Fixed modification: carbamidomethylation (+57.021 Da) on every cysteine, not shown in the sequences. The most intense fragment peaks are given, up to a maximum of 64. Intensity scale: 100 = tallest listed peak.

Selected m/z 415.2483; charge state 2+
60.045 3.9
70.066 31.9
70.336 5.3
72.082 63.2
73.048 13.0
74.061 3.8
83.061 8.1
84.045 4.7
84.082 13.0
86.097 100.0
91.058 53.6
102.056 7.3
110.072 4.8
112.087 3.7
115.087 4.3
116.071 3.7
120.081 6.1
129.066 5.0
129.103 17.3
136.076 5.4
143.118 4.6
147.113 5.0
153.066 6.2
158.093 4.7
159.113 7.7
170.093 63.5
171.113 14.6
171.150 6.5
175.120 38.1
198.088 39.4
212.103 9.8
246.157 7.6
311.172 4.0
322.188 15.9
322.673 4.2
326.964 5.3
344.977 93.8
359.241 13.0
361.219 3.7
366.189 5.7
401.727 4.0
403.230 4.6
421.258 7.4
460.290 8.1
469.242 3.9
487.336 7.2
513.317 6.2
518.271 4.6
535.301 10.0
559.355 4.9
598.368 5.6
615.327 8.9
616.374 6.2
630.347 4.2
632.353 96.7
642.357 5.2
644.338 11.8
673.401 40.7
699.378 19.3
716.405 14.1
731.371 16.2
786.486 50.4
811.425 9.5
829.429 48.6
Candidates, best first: {"LGEK[+43.0058]IAR": "55%", "[+43.0058]-LGEKIAR": "10%"}
The site of the modification is ambiguous.
Peak assignments for the first candidate:
mz,ion
86.097,Imm-L/I
175.120,y1
699.378,y6-NH3
171.113,b2
716.405,y6
359.241,y3
246.157,y2
102.056,Imm-E
513.317,y4-NH3
642.357,y5-NH3
84.045,Imm-E-H2O
158.093,y1-NH3
143.118,a2
112.087,Imm-R-NH3

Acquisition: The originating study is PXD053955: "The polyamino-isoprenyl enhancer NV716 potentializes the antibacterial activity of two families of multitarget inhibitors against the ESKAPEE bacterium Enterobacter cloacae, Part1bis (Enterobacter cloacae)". The specimen is from Enterobacter cloacae. The sample: strain: ATCC 23355; material: cell lysate; extract: streptavidin enrichment of click-labelled proteins. Cleaved with trypsin. Which instrument? Q Exactive Plus. Fragment m/z values are singly charged equivalents where a charge could be assigned, and as recorded otherwise.